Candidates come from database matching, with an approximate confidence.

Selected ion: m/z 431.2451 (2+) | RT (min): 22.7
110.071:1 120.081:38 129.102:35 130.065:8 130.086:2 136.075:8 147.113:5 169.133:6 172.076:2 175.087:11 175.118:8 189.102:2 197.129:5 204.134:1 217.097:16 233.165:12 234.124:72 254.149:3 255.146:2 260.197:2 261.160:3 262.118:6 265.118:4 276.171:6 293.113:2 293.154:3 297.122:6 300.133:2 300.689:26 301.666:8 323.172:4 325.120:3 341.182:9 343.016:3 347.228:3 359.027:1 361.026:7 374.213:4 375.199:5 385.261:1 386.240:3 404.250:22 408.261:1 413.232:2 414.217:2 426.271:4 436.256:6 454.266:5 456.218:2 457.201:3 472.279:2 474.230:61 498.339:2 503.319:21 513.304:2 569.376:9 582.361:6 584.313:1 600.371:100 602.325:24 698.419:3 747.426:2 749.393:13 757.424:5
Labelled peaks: 147.11 -> y1; 260.20 -> y2; 347.23 -> y3; 404.25 -> y4; 503.32 -> y5; 600.37 -> y6; 300.69 -> y6²⁺; 262.12 -> b2; 129.10 -> y1-H2O; 130.09 -> y1-NH3; 386.24 -> y4-H2O; 582.36 -> y6-H2O; 234.12 -> a2; 169.13 -> int PV-CO; 197.13 -> int PV; 254.15 -> int PVG; 341.18 -> int PVGS; 454.27 -> int PVGSL; 120.08 -> immonium F
ID: NFPVGSLK
Certainty: 99%
PTMs: none; Mass error: +0.1 ppm; Share of listed intensity explained: 57%; Backbone bonds with an ion: 6 of 7; Species: Akkermansia muciniphila; Measured neutral mass: 860.476 Da

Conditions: The biological material was derived from Akkermansia muciniphila ATCC BAA-835. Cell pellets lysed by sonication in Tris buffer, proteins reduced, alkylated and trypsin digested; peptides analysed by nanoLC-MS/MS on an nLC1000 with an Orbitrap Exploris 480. Sample details: strain: MucT (ATCC BAA-835); material: cells; medium: basal medium; treatment: vehicle control; time: 12 h. Peptides were produced with trypsin as the protease. Peptides were fragmented with HCD and the spectra were recorded on Orbitrap Exploris 480.